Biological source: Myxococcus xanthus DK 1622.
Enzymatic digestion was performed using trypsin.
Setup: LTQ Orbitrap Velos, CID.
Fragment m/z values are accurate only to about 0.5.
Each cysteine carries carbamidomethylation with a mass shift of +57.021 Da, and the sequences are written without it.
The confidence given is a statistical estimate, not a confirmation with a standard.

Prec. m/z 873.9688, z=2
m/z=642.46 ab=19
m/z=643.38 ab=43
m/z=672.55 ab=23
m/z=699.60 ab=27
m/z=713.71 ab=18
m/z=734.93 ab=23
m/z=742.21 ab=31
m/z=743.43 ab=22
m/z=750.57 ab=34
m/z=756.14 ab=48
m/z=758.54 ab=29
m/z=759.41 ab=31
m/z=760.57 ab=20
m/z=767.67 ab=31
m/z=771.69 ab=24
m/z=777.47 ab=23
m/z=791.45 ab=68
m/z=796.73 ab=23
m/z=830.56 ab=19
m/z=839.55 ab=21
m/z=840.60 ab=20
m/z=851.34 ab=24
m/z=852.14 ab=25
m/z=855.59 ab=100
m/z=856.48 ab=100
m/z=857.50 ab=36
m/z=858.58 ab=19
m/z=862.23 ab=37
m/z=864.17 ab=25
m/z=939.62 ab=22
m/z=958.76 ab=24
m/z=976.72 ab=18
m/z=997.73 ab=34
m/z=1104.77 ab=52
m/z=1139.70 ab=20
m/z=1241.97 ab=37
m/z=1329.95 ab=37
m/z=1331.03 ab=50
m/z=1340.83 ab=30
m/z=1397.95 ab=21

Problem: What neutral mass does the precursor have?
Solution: By the relation M = (m/z − 1.00728) × 2, M is 1745.923 Da.

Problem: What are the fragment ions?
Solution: {"643.38": "b6", "699.60": "b13(2+)", "750.57": "y7", "756.14": "b14(2+)", "997.73": "b9", "1104.77": "y10", "1241.97": "b11", "1340.83": "b12", "1397.95": "b13"}

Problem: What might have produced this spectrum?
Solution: VILDSDPEKPFVGLAF
Confidence in the match: very high, 99%
Alternatives: none close

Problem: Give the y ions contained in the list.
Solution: y7 and y10.

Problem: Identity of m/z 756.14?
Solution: m/z 756.14 is assigned as b14(2+), that is, the first 14 residues (VILDSDPEKPFVGL), charge 2+.